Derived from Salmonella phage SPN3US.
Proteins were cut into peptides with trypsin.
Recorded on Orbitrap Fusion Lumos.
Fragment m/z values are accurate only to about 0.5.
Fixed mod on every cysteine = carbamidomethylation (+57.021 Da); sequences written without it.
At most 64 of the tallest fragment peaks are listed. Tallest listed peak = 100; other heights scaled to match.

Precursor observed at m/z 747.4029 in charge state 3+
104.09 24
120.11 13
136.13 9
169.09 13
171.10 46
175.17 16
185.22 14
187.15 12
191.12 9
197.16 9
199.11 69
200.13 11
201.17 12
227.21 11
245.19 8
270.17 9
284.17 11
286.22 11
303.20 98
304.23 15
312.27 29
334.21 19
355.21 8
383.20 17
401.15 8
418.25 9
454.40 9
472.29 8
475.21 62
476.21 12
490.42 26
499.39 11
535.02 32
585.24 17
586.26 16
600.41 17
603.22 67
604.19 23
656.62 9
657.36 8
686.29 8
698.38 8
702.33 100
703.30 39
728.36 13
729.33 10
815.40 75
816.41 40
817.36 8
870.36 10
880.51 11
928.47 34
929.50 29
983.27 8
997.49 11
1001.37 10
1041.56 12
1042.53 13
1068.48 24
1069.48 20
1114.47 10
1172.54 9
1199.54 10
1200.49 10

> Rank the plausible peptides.
VVIATDEPTAAMLLLVQGDQR
Confidence: 99%

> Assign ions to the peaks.
104.09 (immonium M) | 171.10 (a2) | 175.17 (y1) | 199.11 (b2) | 284.17 (a3) | 303.20 (y2) | 312.27 (b3) | 355.21 (a4) | 383.20 (b4) | 401.15 (y3-17) | 418.25 (y3) | 475.21 (y4) | 476.21 (y4 isotope) | 490.42 (b10-18^2) | 499.39 (b10^2) | 535.02 (b11^2) | 585.24 (y5-18) | 600.41 (b12^2) | 603.22 (y5) | 604.19 (y5 isotope) | 702.33 (y6) | 703.30 (y6 isotope) | 728.36 (b7) | 815.40 (y7) | 816.41 (y7 isotope) | 928.47 (y8) | 997.49 (b10) | 1041.56 (y9) | 1068.48 (b11) | 1069.48 (b11 isotope) | 1172.54 (y10) | 1199.54 (b12)

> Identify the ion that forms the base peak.
The signal at m/z 702.33 corresponds to y6, namely the last 6 residues (VQGDQR), charge 1+.